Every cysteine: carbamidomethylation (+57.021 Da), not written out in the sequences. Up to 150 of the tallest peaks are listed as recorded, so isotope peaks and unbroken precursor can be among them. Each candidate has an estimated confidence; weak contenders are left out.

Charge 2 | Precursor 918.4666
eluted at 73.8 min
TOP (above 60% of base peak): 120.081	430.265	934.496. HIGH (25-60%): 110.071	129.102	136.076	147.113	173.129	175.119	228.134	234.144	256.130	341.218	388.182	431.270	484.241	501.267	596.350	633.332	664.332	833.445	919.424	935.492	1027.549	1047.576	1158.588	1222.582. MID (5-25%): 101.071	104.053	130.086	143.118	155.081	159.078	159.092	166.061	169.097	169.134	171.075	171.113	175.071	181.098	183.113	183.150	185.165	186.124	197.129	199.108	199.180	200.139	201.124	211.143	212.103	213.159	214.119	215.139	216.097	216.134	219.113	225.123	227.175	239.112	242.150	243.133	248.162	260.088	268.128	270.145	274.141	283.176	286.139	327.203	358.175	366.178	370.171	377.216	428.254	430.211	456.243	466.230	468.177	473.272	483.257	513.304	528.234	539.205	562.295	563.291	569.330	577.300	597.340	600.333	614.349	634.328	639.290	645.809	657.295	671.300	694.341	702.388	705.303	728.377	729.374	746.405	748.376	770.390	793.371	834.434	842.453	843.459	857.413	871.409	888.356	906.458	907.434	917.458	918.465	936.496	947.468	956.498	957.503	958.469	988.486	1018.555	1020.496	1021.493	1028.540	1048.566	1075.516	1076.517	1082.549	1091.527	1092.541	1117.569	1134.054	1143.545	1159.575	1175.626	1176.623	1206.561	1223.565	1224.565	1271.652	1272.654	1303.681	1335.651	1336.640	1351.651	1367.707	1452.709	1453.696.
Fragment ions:
  104.053 M immonium
  129.102 y1-H2O+
  130.086 y1-NH3+
  147.113 y1+
  175.071 b2+
  216.134 y2-H2O+
  234.144 y2+
  256.130 b3-H2O+
  274.141 b3+
  327.203 int VNL
  341.218 int NLL
  370.171 b4-H2O+
  388.182 b4+
  430.211 int LMAN
  430.265 y4+
  431.270 y4+ isotope
  473.272 a5+
  483.257 b5-H2O+
  484.241 b5-NH3+
  501.267 b5+
  513.304 y5-CH4SO+
  577.300 y5+
  600.333 y6-CH4SO+
  614.349 b6+
  664.332 y6+
  729.374 y7-CH4SO+
  793.371 y7+
  906.458 y8+
  918.465 parent++
  956.498 y9-CH4SO+
  957.503 y9-CH4SO+ isotope
  1020.496 y9+
  1021.493 y9+ isotope
  1091.527 y10+
  1158.588 y11-CH4SO+
  1222.582 y11+
  1335.651 y12+
Putative IDs:
1. SSVNLLMANLESM(ox)PVSK 0.99
Monoisotopic mass: 1834.9169 Da
Precursor mass error: +1.0 ppm
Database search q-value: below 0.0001
From protein: Calcium-dependent secretion activator 1 (CADPS, Q9ULU8)
Location: 345-361
Organism: Homo sapiens
Order not fixed by the main ion series: P14-V15

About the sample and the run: Sample origin: Homo sapiens. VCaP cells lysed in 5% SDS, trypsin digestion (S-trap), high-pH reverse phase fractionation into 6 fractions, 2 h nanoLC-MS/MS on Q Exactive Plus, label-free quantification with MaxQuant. Recorded for this sample: strain: VCaP; material: prostate cancer cell line. Protease for the digest: trypsin. Acquisition details: instrument Q Exactive Plus, fragmentation HCD.